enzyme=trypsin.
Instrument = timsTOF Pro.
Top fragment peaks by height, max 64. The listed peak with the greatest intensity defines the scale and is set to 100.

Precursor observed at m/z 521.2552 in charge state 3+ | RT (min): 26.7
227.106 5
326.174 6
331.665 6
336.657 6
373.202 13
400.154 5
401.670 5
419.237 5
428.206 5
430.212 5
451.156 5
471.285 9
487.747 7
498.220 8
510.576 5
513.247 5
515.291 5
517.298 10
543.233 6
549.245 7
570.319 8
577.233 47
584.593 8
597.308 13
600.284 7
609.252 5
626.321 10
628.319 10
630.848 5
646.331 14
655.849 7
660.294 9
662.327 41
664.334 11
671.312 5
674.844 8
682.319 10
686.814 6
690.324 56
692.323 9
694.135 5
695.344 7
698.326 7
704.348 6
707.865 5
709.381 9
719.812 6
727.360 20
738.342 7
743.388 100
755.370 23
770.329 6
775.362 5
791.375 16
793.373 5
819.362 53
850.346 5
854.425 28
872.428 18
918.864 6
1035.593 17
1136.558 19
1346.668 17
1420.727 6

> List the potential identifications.
M[Oxidation]SREGIEPEVDGVK
Certainty: confident, 99%

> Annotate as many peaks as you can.
336.657 b6-H2O++; 401.670 b7-NH3++; 428.206 y8-NH3++; 517.298 y5; 549.245 a5; 577.233 b5; 626.321 b6-CH4SO; 628.319 y6-H2O; 646.331 y6; 662.327 a6; 664.334 y12++; 690.324 b6; 707.865 y13++; 743.388 y7; 819.362 b7; 854.425 y8-H2O; 872.428 y8

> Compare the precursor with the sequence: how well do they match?
We calculate m/z 521.2557, so the error is -1.0 ppm.

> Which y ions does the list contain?
y5, y6, y7, y8, y12 and y13.

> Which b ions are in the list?
b5, b6 and b7.

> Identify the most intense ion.
What appears at m/z 743.388 is y7, namely the last 7 residues (PEVDGVK), charge 1+.